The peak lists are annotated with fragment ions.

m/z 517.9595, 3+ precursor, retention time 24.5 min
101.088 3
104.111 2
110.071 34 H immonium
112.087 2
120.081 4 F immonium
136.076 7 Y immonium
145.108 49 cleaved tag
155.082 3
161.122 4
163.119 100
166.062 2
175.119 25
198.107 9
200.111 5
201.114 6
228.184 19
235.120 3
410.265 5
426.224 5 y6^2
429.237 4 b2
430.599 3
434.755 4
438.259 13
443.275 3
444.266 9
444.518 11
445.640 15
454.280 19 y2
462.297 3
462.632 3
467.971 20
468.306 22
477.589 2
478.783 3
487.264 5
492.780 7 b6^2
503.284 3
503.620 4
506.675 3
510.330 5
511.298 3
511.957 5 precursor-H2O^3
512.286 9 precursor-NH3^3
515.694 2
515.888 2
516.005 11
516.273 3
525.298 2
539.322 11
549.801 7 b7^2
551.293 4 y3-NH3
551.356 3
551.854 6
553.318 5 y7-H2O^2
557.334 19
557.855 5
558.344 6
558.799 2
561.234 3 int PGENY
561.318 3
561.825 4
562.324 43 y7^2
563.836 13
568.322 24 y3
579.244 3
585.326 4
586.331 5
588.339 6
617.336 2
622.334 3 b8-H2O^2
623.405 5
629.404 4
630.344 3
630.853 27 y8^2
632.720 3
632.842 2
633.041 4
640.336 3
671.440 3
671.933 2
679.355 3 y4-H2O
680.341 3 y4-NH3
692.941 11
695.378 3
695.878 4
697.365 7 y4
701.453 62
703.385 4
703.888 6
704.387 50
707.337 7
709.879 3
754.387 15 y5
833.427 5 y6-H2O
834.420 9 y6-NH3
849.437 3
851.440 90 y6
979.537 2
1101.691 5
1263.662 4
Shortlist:
1. [iTRAQ4plex]-FHK[iTRAQ4plex]PGENYK[iTRAQ4plex], 0.99
Mods: an iTRAQ 4-plex tag on the N-terminus, an iTRAQ 4-plex tag on K3 and an iTRAQ 4-plex tag on K9
Formula: C64[13C]9H110N17[15N]3O17
Precursor mass error: -0.3 ppm
Share of listed intensity explained: 38%
Cleavages seen: 7 of 8
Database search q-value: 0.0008
Precursor neutral mass: 1550.857 Da

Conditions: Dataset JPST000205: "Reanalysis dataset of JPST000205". This sample is of Homo sapiens origin. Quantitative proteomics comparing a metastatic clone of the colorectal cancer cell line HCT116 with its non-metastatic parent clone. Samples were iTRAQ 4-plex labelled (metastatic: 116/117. Conditions of this sample: strain: HCT116; material: cells; health: colorectal cancer; itraq mix: metastatic clone (116, 117) vs non-metastatic parent clone (114, 115). Proteolytic enzyme: trypsin. Spectra from LTQ Orbitrap Velos.